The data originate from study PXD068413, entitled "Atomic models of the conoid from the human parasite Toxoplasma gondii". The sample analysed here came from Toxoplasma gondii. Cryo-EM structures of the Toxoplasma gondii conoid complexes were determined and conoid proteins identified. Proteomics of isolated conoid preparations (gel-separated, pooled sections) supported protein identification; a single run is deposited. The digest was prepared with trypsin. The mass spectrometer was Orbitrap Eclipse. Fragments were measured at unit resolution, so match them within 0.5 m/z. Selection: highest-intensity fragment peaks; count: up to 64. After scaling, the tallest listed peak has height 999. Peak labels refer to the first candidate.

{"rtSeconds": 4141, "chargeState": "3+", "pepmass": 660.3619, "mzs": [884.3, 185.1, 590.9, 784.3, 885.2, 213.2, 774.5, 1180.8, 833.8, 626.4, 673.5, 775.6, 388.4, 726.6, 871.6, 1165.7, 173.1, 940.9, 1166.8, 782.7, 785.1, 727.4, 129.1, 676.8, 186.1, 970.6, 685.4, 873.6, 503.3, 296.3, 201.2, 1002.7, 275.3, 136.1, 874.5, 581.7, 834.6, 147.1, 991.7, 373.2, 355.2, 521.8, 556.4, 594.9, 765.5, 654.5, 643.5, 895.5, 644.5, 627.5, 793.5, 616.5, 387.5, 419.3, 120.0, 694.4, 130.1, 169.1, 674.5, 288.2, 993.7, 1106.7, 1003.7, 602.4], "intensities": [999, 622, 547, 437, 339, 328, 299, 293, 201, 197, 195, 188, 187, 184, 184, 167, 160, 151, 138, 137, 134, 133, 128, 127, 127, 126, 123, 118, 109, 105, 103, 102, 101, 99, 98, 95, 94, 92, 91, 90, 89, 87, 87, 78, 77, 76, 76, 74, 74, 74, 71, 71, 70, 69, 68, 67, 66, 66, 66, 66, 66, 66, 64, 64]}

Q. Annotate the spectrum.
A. {"147.1": "y1 +K", "275.3": "y3 +GA", "388.4": "y4 +L", "503.3": "y5 +D", "616.5": "y6 +I", "673.5": "y7 +G", "774.5": "y8 +T", "873.6": "y9 +V", "1002.7": "y10 +E", "1165.7": "y11 +Y", "726.6": "y14^2 +TGK", "784.3": "y15^2 +D", "833.8": "y16^2 +V", "556.4": "y16^3", "884.3": "y17^2 +T", "940.9": "y18^2 +I", "213.2": "b2 +VI", "1106.7": "b10", "201.2": "y2-17", "296.3": "b3-18", "185.1": "a2", "129.1": "y1-18 or y3-18^2", "136.1": "imm(Y)", "674.5": "y7 iso1", "775.6": "y8 iso1", "1003.7": "y10 iso1", "1166.8": "y11 iso1"}

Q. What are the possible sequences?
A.
1. VITVDTGKYEVTGIDLGAK	confident